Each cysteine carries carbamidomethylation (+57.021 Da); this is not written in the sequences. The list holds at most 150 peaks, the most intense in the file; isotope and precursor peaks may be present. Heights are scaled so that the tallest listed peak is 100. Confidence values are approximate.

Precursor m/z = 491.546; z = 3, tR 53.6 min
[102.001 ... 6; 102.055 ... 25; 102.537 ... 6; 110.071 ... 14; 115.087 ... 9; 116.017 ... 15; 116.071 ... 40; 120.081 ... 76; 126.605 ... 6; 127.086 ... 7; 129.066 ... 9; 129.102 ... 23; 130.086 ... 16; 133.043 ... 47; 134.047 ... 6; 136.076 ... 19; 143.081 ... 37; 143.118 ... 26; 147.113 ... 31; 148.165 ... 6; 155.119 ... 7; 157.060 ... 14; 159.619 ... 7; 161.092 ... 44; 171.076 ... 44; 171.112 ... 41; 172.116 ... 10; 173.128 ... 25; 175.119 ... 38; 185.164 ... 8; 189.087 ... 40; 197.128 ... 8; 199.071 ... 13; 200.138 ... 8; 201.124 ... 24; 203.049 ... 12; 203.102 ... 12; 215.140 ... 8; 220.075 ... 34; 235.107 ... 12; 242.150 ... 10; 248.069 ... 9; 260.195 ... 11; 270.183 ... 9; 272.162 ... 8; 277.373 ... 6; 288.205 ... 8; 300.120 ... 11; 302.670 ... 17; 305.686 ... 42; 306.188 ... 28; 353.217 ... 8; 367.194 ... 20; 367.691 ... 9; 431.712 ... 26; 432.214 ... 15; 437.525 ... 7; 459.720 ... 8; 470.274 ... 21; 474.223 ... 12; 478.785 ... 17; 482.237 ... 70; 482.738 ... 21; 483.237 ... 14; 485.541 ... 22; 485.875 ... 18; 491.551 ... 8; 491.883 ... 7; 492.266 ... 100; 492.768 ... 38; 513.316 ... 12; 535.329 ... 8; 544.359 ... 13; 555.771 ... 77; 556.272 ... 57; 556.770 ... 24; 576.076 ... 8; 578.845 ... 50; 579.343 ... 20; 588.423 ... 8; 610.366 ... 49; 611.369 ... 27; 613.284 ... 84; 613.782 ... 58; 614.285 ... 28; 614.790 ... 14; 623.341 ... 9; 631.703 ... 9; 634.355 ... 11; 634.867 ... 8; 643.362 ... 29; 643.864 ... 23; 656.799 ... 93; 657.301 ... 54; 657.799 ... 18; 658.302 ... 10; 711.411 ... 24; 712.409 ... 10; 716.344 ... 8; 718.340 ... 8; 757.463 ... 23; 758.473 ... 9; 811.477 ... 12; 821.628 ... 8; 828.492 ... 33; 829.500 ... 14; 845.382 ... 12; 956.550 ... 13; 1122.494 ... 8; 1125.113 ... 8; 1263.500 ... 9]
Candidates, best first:
1. CSDFTEEICRR (99%)
Formula: C58H93N19O22S2
Calculated monoisotopic mass: 1471.6184 Da
Bond coverage: 8 of 10
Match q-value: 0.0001
Protein match: Isocitrate dehydrogenase [NAD] subunit alpha, mitochondrial (Idh3a, Q9D6R2)
Species: Mus musculus
Measured neutral mass: 1471.616 Da
Stretches of unproven order: I8-R10
Interpreted peaks:
  102.055 imm(E)
  120.081 imm(F)
  133.043 a1
  134.047 a1 isotope
  175.119 y1
  220.075 a2
  248.069 b2
  302.670 y4^2+
  367.194 y5^2+
  431.712 y6^2+
  432.214 y6^2+ isotope
  474.223 y3-NH3
  482.237 y7^2+
  482.738 y7^2+ isotope
  483.237 y7^2+ 2nd isotope
  485.541 parent-H2O^3+
  485.875 parent-H2O^3+ isotope
  555.771 y8^2+
  556.272 y8^2+ isotope
  556.770 y8^2+ 2nd isotope
  613.284 y9^2+
  613.782 y9^2+ isotope
  614.285 y9^2+ 2nd isotope
  614.790 y9^2+ 3rd isotope
  656.799 y10^2+
  657.301 y10^2+ isotope
  657.799 y10^2+ 2nd isotope
  658.302 y10^2+ 3rd isotope
  716.344 y5-NH3

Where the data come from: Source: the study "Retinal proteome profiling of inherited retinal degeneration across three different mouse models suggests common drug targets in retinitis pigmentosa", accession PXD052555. Organism of origin: Mus musculus. Conditions of this sample: material: retina; genotype: Pde6b rd10 homozygous; health: retinitis pigmentosa model; time: postnatal day 38; setting: dark rearing to postnatal day 28, then cyclic light rearing for 9 days; sex: male. The peptides come from proteins digested with trypsin. Acquired on Q Exactive with HCD.